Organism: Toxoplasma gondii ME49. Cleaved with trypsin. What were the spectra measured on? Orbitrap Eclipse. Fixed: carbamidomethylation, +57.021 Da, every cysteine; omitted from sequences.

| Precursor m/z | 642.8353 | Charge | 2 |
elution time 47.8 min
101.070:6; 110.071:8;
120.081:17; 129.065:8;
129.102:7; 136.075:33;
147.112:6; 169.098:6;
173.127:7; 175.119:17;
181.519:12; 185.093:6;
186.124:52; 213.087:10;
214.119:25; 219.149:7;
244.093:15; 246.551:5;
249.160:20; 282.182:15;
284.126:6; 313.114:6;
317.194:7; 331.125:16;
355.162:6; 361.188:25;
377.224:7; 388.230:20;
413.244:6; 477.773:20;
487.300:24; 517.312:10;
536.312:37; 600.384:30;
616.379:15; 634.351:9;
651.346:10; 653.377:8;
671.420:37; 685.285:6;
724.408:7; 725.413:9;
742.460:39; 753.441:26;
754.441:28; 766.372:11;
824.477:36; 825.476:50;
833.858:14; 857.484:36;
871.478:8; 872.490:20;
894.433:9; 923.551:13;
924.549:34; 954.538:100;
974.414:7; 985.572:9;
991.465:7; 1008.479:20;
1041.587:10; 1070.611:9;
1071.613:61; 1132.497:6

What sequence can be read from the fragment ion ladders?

The precursor has m/z 642.8353 and charge 2+, which gives a neutral mass of 1283.656 Da.

y ladder (C-terminus first), start = water + proton (19.018):
y1 175.119: +156.101 = R
y3 317.194: +142.075 = maybe A + A
y4 388.230: +71.036 = A
y5 487.300: +99.070 = V
y6 600.384: +113.084 = L/I
y7 671.420: +71.036 = A
y8 742.460: +71.040 = A
y9 857.484: +115.024 = D
y10 954.538: +97.054 = P
Last y ion to MH+: 330.13 = an unassigned stretch

From the N-terminus, the b series, with one proton (1.007) as its origin:
b 129.065: +128.058 = a gap, perhaps Q, or A + G
b 244.093: +115.028 = D
b 331.125: +87.032 = S
b 685.285: +354.160 = an unassigned stretch

These singly charged ions give only part of the sequence: {128.058}DSPDAALVA{142.075}R. Mass does not tell L from I, so L stands for either.

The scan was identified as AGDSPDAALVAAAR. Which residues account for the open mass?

AG weighs 128.059, for the gap of 128.058.
AA weighs 142.074, for the gap of 142.075.
Whole peptide: calculated 1283.647 Da, measured 1283.656.

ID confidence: 0.90
Assigned peaks: a2 at 101.07; b2 at 129.07; y1 at 175.12; b3 at 244.09; PDA internal at 284.13; b4-H2O at 313.11; y3 at 317.19; b4 at 331.13; PDAA internal at 355.16; y4 at 388.23; y10++ at 477.77; y5 at 487.30; y6 at 600.38; y7 at 671.42; b8 at 685.29; y8 at 742.46; y9 at 857.48; y10 at 954.54
Another precursor seems to contribute: NVFVAHVTQLR, 2+, precursor 642.37. Ions: b2 at 214.12; b3 at 361.19; y4 at 517.31; y5 at 616.38; y6 at 753.44; y7 at 824.48; y9 at 1070.61